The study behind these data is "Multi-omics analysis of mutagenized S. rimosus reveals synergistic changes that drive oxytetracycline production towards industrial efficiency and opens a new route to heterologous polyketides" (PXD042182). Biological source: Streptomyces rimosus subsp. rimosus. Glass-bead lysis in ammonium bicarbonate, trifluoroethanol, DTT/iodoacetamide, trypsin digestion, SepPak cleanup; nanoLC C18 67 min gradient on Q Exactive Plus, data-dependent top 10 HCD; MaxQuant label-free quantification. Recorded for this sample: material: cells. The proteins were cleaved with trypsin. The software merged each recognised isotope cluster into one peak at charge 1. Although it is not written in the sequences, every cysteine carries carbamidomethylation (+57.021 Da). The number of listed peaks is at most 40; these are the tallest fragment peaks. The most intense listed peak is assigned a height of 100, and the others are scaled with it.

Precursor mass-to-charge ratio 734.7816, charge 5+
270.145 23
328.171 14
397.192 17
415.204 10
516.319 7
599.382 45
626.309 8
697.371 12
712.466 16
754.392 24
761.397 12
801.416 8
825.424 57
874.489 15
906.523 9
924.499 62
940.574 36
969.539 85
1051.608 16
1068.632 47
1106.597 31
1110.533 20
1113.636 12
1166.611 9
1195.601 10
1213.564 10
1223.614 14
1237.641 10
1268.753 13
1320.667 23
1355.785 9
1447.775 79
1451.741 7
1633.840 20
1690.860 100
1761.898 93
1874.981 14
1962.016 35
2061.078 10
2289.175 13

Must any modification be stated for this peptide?
No, nothing to report.

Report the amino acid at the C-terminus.
Arginine, R.

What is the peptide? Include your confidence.
MPVAQAVGAVLESGAPMVSIAGGEPLMHPQIDEIVR
Confidence: 0.99

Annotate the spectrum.
328.17 b(3) | 415.20 int PMVS | 516.32 y(4) | 697.37 b(7) | 754.39 b(8) | 825.42 b(9) | 924.50 b(10) | 969.54 y(8) | 1106.60 y(9) | 1237.64 y(10) | 1447.78 y(12) | 1633.84 y(14) | 1690.86 y(15) | 1761.90 y(16) | 1874.98 y(17) | 1962.02 y(18) | 2061.08 y(19) | 2289.18 y(21)